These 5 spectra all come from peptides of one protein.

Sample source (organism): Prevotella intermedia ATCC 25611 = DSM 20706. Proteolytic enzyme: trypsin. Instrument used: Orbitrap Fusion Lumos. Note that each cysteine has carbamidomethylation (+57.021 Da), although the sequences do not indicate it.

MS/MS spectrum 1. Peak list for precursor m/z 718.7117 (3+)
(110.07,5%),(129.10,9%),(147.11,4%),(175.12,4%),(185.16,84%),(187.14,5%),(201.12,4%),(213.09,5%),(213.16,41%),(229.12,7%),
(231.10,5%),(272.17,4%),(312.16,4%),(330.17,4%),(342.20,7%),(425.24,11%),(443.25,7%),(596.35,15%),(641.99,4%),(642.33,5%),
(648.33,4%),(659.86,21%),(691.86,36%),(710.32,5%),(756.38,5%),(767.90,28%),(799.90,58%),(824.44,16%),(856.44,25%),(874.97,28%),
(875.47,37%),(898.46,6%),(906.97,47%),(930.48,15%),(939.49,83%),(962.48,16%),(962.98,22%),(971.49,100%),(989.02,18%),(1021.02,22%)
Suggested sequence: IVETISEPREEM[Oxidation]KPQVPR
Probability: 99%
Fragment matches:
(110.07,5%) ?,(129.10,9%) ?,(147.11,4%) ?,(175.12,4%) y1,(185.16,84%) a2,(187.14,5%) ?,(201.12,4%) internal IS,(213.09,5%) internal ET-H2O,(213.16,41%) b2,(229.12,7%) internal VE,
(231.10,5%) internal ET,(272.17,4%) y2,(312.16,4%) internal VET-H2O,(330.17,4%) internal VET,(342.20,7%) b3,(425.24,11%) b4-H2O,(443.25,7%) b4,(596.35,15%) y5,(641.99,4%) ?,(642.33,5%) b11²⁺,
(648.33,4%) ?,(659.86,21%) y11-CH4SO²⁺,(691.86,36%) y11²⁺,(710.32,5%) ?,(756.38,5%) y12²⁺,(767.90,28%) y13-CH4SO²⁺,(799.90,58%) y13²⁺,(824.44,16%) y14-CH4SO²⁺,(856.44,25%) y14²⁺,(874.97,28%) y15-CH4SO²⁺,
(875.47,37%) y15-CH4SO²⁺ isotope,(898.46,6%) y15-NH3²⁺,(906.97,47%) y15²⁺,(930.48,15%) ?,(939.49,83%) y16-CH4SO²⁺,(962.48,16%) y16-H2O²⁺,(962.98,22%) y16-NH3²⁺,(971.49,100%) y16²⁺,(989.02,18%) y17-CH4SO²⁺,(1021.02,22%) y17²⁺

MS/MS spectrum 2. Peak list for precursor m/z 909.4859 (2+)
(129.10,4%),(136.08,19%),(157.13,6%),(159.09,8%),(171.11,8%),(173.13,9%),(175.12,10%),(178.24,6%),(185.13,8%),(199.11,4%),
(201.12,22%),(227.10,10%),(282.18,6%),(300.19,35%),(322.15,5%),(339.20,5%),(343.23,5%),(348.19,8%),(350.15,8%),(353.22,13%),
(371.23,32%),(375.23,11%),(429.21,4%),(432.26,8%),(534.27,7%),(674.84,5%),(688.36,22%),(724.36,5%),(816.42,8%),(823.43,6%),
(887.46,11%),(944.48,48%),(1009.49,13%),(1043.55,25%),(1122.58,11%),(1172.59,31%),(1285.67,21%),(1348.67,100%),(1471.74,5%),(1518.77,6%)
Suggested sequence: SIVAVPEIGEVYEGTVR
Probability: 99%
Fragment matches:
(129.10,4%) ?,(136.08,19%) imm Y,(157.13,6%) ?,(159.09,8%) ?,(171.11,8%) internal VA,(173.13,9%) a2,(175.12,10%) y1,(178.24,6%) ?,(185.13,8%) ?,(199.11,4%) internal PE-CO,
(201.12,22%) b2,(227.10,10%) internal PE,(282.18,6%) b3-H2O,(300.19,35%) b3,(322.15,5%) ?,(339.20,5%) ?,(343.23,5%) a4,(348.19,8%) ?,(350.15,8%) ?,(353.22,13%) b4-H2O,
(371.23,32%) b4,(375.23,11%) y3,(429.21,4%) ?,(432.26,8%) y4,(534.27,7%) ?,(674.84,5%) y12²⁺,(688.36,22%) ?,(724.36,5%) y6,(816.42,8%) ?,(823.43,6%) y7,
(887.46,11%) ?,(944.48,48%) ?,(1009.49,13%) y9,(1043.55,25%) ?,(1122.58,11%) y10,(1172.59,31%) ?,(1285.67,21%) ?,(1348.67,100%) y12,(1471.74,5%) ?,(1518.77,6%) y14
Probable second peptide in the scan: ALYWLEVGAQPTDTVR (2+), giving 185.13 (b2), 348.19 (b3), 534.27 (b4), 688.36 (y6), 816.42 (y7), 887.46 (y8), 944.48 (y9), 1043.55 (y10), 1172.59 (y11), 1285.67 (y12), 1471.74 (y13)

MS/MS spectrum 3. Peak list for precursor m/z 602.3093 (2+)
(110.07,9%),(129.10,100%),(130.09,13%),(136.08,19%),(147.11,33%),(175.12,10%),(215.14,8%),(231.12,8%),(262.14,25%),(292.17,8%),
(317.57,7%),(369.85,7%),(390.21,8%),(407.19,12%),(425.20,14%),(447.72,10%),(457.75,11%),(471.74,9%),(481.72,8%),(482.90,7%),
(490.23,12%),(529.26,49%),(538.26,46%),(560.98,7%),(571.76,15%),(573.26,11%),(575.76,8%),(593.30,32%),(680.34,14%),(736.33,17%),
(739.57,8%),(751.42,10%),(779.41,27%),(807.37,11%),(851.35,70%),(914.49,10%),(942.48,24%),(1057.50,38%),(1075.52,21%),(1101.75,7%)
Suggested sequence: KHREEVYDK
Probability: 99%
Fragment matches:
(110.07,9%) imm H,(129.10,100%) y1-H2O,(130.09,13%) y1-NH3,(136.08,19%) imm Y,(147.11,33%) y1,(175.12,10%) ?,(215.14,8%) ?,(231.12,8%) ?,(262.14,25%) y2,(292.17,8%) ?,
(317.57,7%) ?,(369.85,7%) ?,(390.21,8%) b6²⁺,(407.19,12%) y3-H2O,(425.20,14%) y3,(447.72,10%) ?,(457.75,11%) ?,(471.74,9%) b7²⁺,(481.72,8%) ?,(482.90,7%) ?,
(490.23,12%) ?,(529.26,49%) b8²⁺,(538.26,46%) y8²⁺,(560.98,7%) ?,(571.76,15%) ?,(573.26,11%) ?,(575.76,8%) ?,(593.30,32%) precursor-H2O²⁺,(680.34,14%) b5,(736.33,17%) ?,
(739.57,8%) ?,(751.42,10%) a6,(779.41,27%) b6,(807.37,11%) ?,(851.35,70%) ?,(914.49,10%) a7,(942.48,24%) b7,(1057.50,38%) b8,(1075.52,21%) y8,(1101.75,7%) ?

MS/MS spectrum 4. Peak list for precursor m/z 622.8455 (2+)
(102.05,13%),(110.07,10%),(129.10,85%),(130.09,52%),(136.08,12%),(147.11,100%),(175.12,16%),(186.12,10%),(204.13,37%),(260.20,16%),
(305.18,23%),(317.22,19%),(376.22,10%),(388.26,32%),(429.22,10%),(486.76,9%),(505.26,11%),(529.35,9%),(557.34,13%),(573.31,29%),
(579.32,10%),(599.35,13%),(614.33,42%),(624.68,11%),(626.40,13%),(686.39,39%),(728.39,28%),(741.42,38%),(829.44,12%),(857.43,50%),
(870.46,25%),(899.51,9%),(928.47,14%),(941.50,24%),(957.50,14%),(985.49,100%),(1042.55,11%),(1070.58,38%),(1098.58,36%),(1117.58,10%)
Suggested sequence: RLETVEEAGIK
Probability: 99%
Fragment matches:
(102.05,13%) imm E,(110.07,10%) ?,(129.10,85%) y1-H2O,(130.09,52%) y1-NH3,(136.08,12%) ?,(147.11,100%) y1,(175.12,16%) ?,(186.12,10%) ?,(204.13,37%) ?,(260.20,16%) y2,
(305.18,23%) ?,(317.22,19%) y3,(376.22,10%) ?,(388.26,32%) y4,(429.22,10%) b7²⁺,(486.76,9%) ?,(505.26,11%) ?,(529.35,9%) ?,(557.34,13%) ?,(573.31,29%) ?,
(579.32,10%) ?,(599.35,13%) b5,(614.33,42%) precursor-NH3²⁺,(624.68,11%) ?,(626.40,13%) ?,(686.39,39%) ?,(728.39,28%) b6,(741.42,38%) ?,(829.44,12%) a7,(857.43,50%) b7,
(870.46,25%) ?,(899.51,9%) ?,(928.47,14%) b8,(941.50,24%) ?,(957.50,14%) a9,(985.49,100%) b9,(1042.55,11%) ?,(1070.58,38%) a10,(1098.58,36%) b10,(1117.58,10%) ?
Probable second peptide in the scan: SRGVIIDEATGK (2+), giving 204.13 (y2), 305.18 (y3), 376.22 (y4), 505.26 (y5), 626.40 (b6), 741.42 (b7), 870.46 (b8), 941.50 (b9), 1042.55 (b10)

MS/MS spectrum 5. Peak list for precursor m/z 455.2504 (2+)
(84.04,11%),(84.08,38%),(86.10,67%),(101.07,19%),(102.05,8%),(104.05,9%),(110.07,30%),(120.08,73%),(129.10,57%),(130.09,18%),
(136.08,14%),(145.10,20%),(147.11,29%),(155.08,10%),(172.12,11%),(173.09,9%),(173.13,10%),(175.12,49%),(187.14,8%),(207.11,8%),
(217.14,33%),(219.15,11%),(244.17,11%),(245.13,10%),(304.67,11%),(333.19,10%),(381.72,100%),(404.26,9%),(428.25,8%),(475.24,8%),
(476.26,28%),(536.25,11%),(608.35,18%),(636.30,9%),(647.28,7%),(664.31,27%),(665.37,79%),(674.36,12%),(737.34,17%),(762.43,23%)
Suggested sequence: FPGGFTKR
Probability: 99%
Fragment matches:
(84.04,11%) ?,(84.08,38%) imm K-NH3,(86.10,67%) ?,(101.07,19%) ?,(102.05,8%) ?,(104.05,9%) ?,(110.07,30%) ?,(120.08,73%) imm F,(129.10,57%) ?,(130.09,18%) ?,
(136.08,14%) ?,(145.10,20%) ?,(147.11,29%) ?,(155.08,10%) internal PG,(172.12,11%) ?,(173.09,9%) ?,(173.13,10%) ?,(175.12,49%) y1,(187.14,8%) ?,(207.11,8%) ?,
(217.14,33%) a2,(219.15,11%) ?,(244.17,11%) ?,(245.13,10%) b2,(304.67,11%) ?,(333.19,10%) y6²⁺,(381.72,100%) y7²⁺,(404.26,9%) y3,(428.25,8%) ?,(475.24,8%) ?,
(476.26,28%) ?,(536.25,11%) ?,(608.35,18%) y5,(636.30,9%) ?,(647.28,7%) ?,(664.31,27%) ?,(665.37,79%) y6,(674.36,12%) ?,(737.34,17%) ?,(762.43,23%) y7

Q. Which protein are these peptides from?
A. Polyribonucleotide nucleotidyltransferase (pnp, A0A2G9IGZ6).

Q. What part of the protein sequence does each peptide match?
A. FPGGFTKR (73-80), KHREEVYDK (267-275), IVETISEPREEMKPQVPR (547-564), SIVAVPEIGEVYEGTVR (627-643), RLETVEEAGIK (671-681).

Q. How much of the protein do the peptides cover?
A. 63 of the 738 residues, or 9%.